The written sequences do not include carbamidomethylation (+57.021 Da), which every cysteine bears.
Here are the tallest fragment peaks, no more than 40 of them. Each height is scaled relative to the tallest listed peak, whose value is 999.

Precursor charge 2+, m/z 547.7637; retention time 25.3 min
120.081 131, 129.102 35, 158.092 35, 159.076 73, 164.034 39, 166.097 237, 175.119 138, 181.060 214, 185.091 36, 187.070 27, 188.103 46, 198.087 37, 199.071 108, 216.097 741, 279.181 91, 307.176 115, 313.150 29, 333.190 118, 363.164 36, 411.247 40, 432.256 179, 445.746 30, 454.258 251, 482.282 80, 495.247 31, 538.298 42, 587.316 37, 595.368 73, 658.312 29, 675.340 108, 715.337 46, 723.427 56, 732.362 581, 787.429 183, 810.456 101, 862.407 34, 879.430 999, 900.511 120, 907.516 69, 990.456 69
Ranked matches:
- SQFGQDVSAR [high, 99%]
PTMs: none | Calculated monoisotopic mass: 1093.5152 Da | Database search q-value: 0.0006 | Species: Dicentrarchus labrax | Precursor neutral mass: 1093.513 Da | Order not fixed by the main ion series: S1-Q2, Q5-D6, S8-A9
Identified fragments:
120.081 131 immonium F, 129.102 35 unassigned, 158.092 35 y1-17, 159.076 73 int(SA), 164.034 39 unassigned, 166.097 237 unassigned, 175.119 138 y1, 181.060 214 unassigned, 185.091 36 unassigned, 187.070 27 unassigned, 188.103 46 a2, 198.087 37 b2-18, 199.071 108 b2-17, 216.097 741 b2, 279.181 91 unassigned, 307.176 115 unassigned, 313.150 29 unassigned, 333.190 118 y3, 363.164 36 b3, 411.247 40 unassigned, 432.256 179 y4, 445.746 30 unassigned, 454.258 251 unassigned, 482.282 80 unassigned, 495.247 31 y9-18^2+, 538.298 42 unassigned, 587.316 37 unassigned, 595.368 73 unassigned, 658.312 29 y6-17, 675.340 108 y6, 715.337 46 y7-17, 723.427 56 unassigned, 732.362 581 y7, 787.429 183 unassigned, 810.456 101 unassigned, 862.407 34 y8-17, 879.430 999 y8, 900.511 120 unassigned, 907.516 69 unassigned, 990.456 69 y9-17

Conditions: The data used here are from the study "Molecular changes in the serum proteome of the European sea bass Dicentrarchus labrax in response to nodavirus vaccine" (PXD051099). The biological source of the sample is Dicentrarchus labrax. Sample details: material: blood serum. Digest: trypsin. Mass spectrometer: Orbitrap Exploris 480.